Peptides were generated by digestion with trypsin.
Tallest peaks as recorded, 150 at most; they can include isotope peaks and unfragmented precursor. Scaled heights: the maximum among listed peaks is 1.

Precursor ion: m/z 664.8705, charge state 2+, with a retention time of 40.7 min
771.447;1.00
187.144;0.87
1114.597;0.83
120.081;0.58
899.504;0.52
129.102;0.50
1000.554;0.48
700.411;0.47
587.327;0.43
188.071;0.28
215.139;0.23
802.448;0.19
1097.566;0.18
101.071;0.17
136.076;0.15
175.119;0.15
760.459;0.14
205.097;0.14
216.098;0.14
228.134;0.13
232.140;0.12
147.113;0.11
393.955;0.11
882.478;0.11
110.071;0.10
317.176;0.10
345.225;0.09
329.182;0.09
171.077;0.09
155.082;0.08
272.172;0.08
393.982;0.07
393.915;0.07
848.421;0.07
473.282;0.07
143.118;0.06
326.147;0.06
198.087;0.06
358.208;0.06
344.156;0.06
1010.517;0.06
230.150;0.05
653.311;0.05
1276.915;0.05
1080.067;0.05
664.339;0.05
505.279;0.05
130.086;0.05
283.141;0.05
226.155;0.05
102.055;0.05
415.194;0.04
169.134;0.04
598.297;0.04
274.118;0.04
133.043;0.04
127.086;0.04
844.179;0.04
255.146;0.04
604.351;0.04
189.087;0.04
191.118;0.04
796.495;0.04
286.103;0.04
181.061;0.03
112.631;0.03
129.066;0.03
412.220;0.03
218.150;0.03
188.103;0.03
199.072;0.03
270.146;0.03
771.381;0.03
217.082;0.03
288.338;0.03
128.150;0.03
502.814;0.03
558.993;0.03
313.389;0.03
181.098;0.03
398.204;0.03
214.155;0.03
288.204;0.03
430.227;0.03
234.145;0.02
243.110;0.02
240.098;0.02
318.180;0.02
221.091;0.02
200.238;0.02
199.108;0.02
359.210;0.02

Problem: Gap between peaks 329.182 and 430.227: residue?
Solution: Peak-to-peak difference 101.045; matches threonine (T), residue mass 101.048.

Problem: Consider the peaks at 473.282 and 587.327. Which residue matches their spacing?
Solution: With a residue mass of 114.043, asparagine (N) matches the gap of 114.045.

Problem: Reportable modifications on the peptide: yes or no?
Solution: No, there is none to report.

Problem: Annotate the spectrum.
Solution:
mz,ion
175.12,y1 +R
232.14,y2 +G
345.23,y3 +L
473.28,y4 +Q
587.33,y5 +N
700.41,y6 +I
771.45,y7 +A
899.50,y8 +Q
1000.55,y9 +T
1114.60,y10 +N
215.14,b2 +TL
329.18,b3 +N
430.23,b4 +T
882.48,y8-NH3
1097.57,y10-NH3
412.22,b4-H2O
187.14,a2
188.10,internal NT-CO
198.09,internal NT-H2O
216.10,internal NT
228.13,internal LN
243.11,internal NQ
326.15,internal NTQ-H2O
344.16,internal NTQ
415.19,internal NTQA
101.07,immonium Q

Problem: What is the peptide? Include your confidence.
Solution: TLNTQAINQLGR 99%

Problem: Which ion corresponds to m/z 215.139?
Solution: The ion b2 gives the peak at m/z 215.139; it corresponds to the first 2 residues (TL), charge 1+.

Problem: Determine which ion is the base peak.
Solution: The ion y7 gives the peak at m/z 771.447; it corresponds to the last 7 residues (AINQLGR), charge 1+.